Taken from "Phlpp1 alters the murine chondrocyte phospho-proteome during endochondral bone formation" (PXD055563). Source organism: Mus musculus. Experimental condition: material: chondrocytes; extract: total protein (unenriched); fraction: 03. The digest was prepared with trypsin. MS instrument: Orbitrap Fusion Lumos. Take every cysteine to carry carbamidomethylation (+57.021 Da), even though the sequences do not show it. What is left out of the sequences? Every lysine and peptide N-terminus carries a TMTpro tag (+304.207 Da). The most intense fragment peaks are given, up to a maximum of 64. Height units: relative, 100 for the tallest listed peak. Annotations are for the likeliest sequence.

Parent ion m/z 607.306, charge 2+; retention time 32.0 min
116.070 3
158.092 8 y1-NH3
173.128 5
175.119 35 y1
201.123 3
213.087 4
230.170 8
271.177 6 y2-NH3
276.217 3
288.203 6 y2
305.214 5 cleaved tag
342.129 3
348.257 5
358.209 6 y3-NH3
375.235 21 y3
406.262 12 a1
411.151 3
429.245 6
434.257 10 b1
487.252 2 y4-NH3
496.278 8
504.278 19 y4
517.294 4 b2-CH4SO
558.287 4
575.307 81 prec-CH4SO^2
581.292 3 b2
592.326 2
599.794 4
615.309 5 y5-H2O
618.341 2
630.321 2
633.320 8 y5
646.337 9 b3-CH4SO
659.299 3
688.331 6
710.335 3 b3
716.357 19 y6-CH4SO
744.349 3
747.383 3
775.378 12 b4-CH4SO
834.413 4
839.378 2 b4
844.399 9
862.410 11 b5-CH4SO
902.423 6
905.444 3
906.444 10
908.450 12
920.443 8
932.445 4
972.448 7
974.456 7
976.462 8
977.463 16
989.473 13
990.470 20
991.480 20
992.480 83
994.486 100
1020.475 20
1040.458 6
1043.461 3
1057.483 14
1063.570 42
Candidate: EM[Oxidation]EESIR (high)
Mods: oxidation on M2
Elemental formula: C43[13C]7H85N11[15N]2O19S
Explained intensity: 37%
Backbone bonds with an ion: 6 of 6
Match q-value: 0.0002
Source protein: Glucosidase 2 subunit beta (Prkcsh, O08795)
Protein's organism: Mus musculus
Observed mass: 1212.597 Da